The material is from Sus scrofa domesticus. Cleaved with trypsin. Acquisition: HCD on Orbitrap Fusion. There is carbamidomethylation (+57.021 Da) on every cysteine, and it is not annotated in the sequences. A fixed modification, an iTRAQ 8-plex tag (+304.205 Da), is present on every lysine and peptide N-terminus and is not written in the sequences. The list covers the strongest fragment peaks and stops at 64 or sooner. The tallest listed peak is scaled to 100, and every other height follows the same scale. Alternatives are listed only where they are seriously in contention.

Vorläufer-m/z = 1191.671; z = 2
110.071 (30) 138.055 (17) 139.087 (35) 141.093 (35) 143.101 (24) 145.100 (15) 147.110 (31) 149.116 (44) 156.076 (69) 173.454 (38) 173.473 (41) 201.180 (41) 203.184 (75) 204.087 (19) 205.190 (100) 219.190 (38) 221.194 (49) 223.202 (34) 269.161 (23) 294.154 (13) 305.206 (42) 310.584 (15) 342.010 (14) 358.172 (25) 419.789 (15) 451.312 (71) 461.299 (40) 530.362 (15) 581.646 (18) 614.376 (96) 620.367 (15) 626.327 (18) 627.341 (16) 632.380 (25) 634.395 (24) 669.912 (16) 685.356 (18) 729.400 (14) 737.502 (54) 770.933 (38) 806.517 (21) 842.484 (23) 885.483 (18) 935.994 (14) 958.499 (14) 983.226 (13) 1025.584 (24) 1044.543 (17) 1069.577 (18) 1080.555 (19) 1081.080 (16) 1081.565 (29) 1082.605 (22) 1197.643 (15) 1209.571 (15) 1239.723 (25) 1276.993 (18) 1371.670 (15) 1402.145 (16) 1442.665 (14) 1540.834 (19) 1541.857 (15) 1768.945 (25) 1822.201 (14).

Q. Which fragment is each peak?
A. 451.312 [y1], 614.376 [y2], 729.400 [y3], 842.484 [y4], 1044.543 [y6], 737.502 [b1], 1025.584 [b3], 1239.723 [b5], 669.912 [b6^2], 1540.834 [b8], 770.933 [b8^2], 1768.945 [b10], 305.206 [intact tag]

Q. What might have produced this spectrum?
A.
1. KCQTLVSDIDYK [99%]

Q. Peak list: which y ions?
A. y1, y2, y3, y4 and y6.

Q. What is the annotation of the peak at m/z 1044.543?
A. At m/z 1044.543 the ion is y6, which denotes the last 6 residues (SDIDYK), charge 1+.